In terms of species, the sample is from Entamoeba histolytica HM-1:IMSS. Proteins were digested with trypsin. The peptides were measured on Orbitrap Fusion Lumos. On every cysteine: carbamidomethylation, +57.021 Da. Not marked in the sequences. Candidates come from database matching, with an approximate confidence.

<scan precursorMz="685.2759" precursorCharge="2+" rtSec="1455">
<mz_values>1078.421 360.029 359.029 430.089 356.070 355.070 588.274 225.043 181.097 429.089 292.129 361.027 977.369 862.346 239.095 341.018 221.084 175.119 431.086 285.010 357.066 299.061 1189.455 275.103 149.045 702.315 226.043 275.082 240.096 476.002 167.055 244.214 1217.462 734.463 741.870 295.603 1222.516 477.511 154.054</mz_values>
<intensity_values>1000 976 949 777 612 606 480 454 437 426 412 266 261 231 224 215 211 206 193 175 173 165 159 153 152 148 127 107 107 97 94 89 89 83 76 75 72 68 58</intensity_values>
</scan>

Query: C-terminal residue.
Arginine, i.e. R.

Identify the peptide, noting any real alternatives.
YQTDCNPSNDR
Match probability: 0.99
Other candidates: none found

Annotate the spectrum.
175.119,y_1
275.103,b_2-17
292.129,b_2
588.274,y_5
702.315,y_6
862.346,y_7
977.369,y_8
1078.421,y_9
1189.455,y_10-17

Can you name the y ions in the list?
y1, y5, y6, y7, y8 and y9.

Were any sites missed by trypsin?
Missed cleavages: none.